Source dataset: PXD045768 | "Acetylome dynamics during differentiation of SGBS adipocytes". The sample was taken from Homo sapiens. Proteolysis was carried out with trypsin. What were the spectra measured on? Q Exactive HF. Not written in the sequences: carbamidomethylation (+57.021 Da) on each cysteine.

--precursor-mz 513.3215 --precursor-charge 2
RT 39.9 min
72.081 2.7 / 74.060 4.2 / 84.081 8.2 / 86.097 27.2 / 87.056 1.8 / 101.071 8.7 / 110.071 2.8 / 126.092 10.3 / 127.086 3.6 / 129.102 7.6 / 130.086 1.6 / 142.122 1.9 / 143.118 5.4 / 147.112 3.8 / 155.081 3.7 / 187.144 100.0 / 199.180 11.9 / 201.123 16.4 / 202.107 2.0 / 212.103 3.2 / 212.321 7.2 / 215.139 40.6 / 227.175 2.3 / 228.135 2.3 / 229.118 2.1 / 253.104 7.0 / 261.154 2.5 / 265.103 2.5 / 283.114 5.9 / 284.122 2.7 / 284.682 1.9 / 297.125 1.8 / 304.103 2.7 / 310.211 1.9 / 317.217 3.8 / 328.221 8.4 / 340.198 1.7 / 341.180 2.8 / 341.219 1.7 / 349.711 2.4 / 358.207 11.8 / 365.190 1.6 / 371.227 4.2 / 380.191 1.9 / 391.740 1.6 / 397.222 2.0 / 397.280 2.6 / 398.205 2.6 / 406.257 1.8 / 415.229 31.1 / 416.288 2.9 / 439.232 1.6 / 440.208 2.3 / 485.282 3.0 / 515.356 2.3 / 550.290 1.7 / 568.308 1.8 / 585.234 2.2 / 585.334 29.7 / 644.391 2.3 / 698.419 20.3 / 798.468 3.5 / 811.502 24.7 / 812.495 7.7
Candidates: {"TLLIK(+42.01)GPNK": "99%"}
Elemental formula: C47H84N12O13
Monoisotopic mass: 1024.6281 Da
Mass error: +0.4 ppm
Bond coverage: 7 of 8
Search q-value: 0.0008
Protein match: T-complex protein 1 subunit zeta (CCT6A, P40227)
Protein positions: 373-381
Species: Homo sapiens
Observed mass: 1024.628 Da
Specificity: one end was not made by the enzyme
Order not shown by the fragments: T1-L2
Peak assignments:
72.081 2.7 = unknown / 74.060 4.2 = a_1 / 84.081 8.2 = immonium K-NH3 / 86.097 27.2 = immonium L/I / 87.056 1.8 = immonium N / 101.071 8.7 = unknown / 110.071 2.8 = unknown / 126.092 10.3 = immonium K(ac)-NH3 / 127.086 3.6 = int(GP-CO) / 129.102 7.6 = y_1-H2O / 130.086 1.6 = y_1-NH3 / 142.122 1.9 = unknown / 143.118 5.4 = immonium K(ac) / 147.112 3.8 = y_1 / 155.081 3.7 = int(GP) / 187.144 100.0 = a_2 / 199.180 11.9 = int(LL-CO) / 201.123 16.4 = unknown / 202.107 2.0 = unknown / 212.103 3.2 = int(PN) / 212.321 7.2 = unknown / 215.139 40.6 = b_2 / 227.175 2.3 = int(LL) / 228.135 2.3 = int(K(+42.01)G) / 229.118 2.1 = unknown / 253.104 7.0 = unknown / 261.154 2.5 = y_2 / 265.103 2.5 = unknown / 283.114 5.9 = unknown / 284.122 2.7 = unknown / 284.682 1.9 = unknown / 297.125 1.8 = unknown / 304.103 2.7 = unknown / 310.211 1.9 = b_3-H2O / 317.217 3.8 = unknown / 328.221 8.4 = b_3 / 340.198 1.7 = y_3-H2O / 341.180 2.8 = y_3-NH3 / 341.219 1.7 = int(IK(+42.01)G) / 349.711 2.4 = y_6²⁺ / 358.207 11.8 = y_3 / 365.190 1.6 = unknown / 371.227 4.2 = unknown / 380.191 1.9 = unknown / 391.740 1.6 = unknown / 397.222 2.0 = y_4-H2O / 397.280 2.6 = int(LIK(+42.01)) / 398.205 2.6 = y_4-NH3 / 406.257 1.8 = y_7²⁺ / 415.229 31.1 = y_4 / 416.288 2.9 = unknown / 439.232 1.6 = int(K(+42.01)GPN) / 440.208 2.3 = unknown / 485.282 3.0 = unknown / 515.356 2.3 = unknown / 550.290 1.7 = unknown / 568.308 1.8 = y_5-NH3 / 585.234 2.2 = unknown / 585.334 29.7 = y_5 / 644.391 2.3 = unknown / 698.419 20.3 = y_6 / 798.468 3.5 = unknown / 811.502 24.7 = y_7 / 812.495 7.7 = unknown